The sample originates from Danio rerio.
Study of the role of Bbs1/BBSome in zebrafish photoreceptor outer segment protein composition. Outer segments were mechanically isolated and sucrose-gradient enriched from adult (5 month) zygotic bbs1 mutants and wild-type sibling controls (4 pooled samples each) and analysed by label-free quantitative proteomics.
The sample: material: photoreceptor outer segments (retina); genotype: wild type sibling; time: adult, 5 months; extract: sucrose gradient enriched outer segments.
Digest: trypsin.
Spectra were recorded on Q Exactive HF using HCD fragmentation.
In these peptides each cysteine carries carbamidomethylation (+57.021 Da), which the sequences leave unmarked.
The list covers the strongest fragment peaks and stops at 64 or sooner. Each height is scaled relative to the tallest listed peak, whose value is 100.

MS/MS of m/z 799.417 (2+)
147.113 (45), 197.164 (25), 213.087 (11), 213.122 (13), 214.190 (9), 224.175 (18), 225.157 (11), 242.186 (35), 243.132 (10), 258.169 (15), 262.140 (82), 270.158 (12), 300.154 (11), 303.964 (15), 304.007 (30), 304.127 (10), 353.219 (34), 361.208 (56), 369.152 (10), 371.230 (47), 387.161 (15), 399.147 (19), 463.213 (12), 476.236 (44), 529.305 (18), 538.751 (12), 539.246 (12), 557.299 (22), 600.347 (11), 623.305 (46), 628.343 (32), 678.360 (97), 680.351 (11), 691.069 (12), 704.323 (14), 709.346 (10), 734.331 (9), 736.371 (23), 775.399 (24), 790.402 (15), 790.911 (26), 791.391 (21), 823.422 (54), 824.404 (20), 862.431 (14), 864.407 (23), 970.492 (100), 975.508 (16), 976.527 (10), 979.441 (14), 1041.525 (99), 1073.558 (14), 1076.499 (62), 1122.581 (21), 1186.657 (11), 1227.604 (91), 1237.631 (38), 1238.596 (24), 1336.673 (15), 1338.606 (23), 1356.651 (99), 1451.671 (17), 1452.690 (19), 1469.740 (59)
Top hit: KLEWAFSLFDVDK
Reliability: almost certain, 99%
Not ruled out: -
Mods: none | Share of listed intensity explained: 60% | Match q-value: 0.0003 | Residues the ladder does not order: S7-L8
Fragment annotation: {"y1": 147.113, "a2": 214.190, "b2-H2O": 224.175, "b2-NH3": 225.157, "b2": 242.186, "LE internal": 243.132, "y2": 262.140, "b3-H2O": 353.219, "y3": 361.208, "b3": 371.230, "y4": 476.236, "a5": 600.347, "y5": 623.305, "b5": 628.343, "prec-H2O 2+": 790.402, "prec-NH3 2+": 790.911, "y7": 823.422, "y8": 970.492, "y9": 1041.525, "b9": 1122.581, "y10": 1227.604, "b10": 1237.631, "y11": 1356.651, "y12-NH3": 1452.690, "y12": 1469.740}